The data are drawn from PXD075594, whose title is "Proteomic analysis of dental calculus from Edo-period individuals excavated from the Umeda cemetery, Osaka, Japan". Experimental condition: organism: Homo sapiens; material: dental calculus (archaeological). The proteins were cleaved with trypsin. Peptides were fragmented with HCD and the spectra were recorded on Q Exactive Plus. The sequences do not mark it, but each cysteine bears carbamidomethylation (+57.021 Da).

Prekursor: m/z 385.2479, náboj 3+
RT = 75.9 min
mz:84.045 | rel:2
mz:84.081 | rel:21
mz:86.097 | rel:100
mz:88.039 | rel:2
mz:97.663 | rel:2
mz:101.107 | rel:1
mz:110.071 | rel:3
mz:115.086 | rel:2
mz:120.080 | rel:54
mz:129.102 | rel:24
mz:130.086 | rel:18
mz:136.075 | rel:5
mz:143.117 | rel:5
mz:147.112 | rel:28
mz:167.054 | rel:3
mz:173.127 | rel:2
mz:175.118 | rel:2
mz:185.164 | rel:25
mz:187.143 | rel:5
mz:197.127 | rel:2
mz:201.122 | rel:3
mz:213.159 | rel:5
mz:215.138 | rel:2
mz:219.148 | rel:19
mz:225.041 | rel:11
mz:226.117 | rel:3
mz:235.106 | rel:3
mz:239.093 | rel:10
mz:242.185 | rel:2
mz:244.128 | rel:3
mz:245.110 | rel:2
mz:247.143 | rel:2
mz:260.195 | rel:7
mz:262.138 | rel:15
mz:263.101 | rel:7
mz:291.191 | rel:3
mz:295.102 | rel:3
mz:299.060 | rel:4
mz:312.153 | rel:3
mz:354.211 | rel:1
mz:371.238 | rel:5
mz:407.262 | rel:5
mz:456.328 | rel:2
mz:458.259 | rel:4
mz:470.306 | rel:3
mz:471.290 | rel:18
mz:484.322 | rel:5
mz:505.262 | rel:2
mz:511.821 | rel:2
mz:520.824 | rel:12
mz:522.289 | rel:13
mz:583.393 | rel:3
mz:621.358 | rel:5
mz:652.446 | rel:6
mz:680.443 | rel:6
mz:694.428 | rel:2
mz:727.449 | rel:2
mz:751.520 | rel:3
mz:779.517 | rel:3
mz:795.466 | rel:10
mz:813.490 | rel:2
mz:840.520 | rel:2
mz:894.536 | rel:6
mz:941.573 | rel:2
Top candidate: IVTLRIPVDK
Assignment confidence: likely, 65%
Runners-up: IVTIRIPVDK (long shot, 35%)
Leucine and isoleucine cannot be told apart here.
Measured neutral mass: 1152.722 Da
Explained peaks, assuming the first: 84.081 is immonium K-NH3, 86.097 is immonium L/I, 88.039 is immonium D, 101.107 is immonium K, 129.102 is y1-H2O+, 130.086 is y1-NH3+, 147.112 is y1+, 173.127 is internal VT-CO, 185.164 is a2+, 187.143 is internal TL-CO, 197.127 is internal PV, 201.122 is internal VT, 213.159 is b2+, 215.138 is internal TL, 244.128 is y2-H2O+, 245.110 is y2-NH3+, 262.138 is y2+, 312.153 is internal PVD, 371.238 is internal TLR, 458.259 is y4+, 470.306 is internal VTLR, 471.290 is y8++, 484.322 is internal TLRI, 511.821 is y9-H2O++, 520.824 is y9++, 583.393 is b5+, 727.449 is y6+, 840.520 is y7+, 941.573 is y8+